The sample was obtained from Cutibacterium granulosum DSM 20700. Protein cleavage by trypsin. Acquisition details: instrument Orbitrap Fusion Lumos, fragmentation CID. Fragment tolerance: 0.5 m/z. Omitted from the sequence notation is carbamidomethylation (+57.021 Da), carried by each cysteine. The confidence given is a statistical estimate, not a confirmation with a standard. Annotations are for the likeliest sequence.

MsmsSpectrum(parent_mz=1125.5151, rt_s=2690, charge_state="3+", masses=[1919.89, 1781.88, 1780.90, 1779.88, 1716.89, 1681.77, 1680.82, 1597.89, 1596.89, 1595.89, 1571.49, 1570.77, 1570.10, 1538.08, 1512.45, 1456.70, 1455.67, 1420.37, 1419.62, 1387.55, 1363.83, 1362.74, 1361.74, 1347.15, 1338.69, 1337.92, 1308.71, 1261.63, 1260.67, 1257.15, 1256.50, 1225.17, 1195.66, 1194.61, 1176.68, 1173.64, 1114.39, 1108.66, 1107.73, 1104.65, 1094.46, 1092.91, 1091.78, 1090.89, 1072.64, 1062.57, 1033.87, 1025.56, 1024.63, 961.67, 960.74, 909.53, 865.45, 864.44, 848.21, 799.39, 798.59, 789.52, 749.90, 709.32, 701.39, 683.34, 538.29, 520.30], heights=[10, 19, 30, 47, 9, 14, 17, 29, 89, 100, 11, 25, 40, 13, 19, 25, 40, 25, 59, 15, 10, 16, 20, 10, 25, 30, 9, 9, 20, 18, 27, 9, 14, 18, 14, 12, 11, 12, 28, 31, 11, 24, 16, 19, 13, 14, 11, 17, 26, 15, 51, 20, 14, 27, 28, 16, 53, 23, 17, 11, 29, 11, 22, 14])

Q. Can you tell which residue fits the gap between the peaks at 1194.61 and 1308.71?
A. The peaks are 114.10 apart, matching asparagine (N) with residue mass 114.04.

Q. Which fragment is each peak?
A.
ion	m/z
y6	709.32
y8	909.53
y9	1072.64
y10	1173.64
y11	1260.67
y12	1361.74
y13++	749.90
y14	1595.89
y14++	798.59
y15++	848.21
y18	1919.89
y18++	960.74
y23++	1256.50
y24++	1337.92
y25++	1419.62
y27++	1512.45
y28++	1570.10
b5	538.29
b6	701.39
b7	864.44
b10	1194.61
b11	1308.71
b12	1455.67
b15	1680.82
b16	1779.88
b5-H2O	520.30
b6-H2O	683.34
b7 isotope	865.45
b10 isotope	1195.66
y11 isotope	1261.63
y12 isotope	1362.74
b12 isotope	1456.70
y14 isotope	1596.89
b15 isotope	1681.77
b16 isotope	1780.90

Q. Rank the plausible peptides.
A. VHDSVYYCVANM[+15.9949]PGAVPHTSTYSLTNSTMR (confidence 0.99)

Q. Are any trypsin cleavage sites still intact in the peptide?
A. No missed cleavages.

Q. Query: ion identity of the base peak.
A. m/z 1595.89 is assigned as y14, that is, the last 14 residues (PHTSTYSLTNSTMR), charge 1+.

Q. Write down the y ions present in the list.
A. y6, y8, y9, y10, y11, y12, y13, y14, y15, y18, y23, y24, y25, y27 and y28.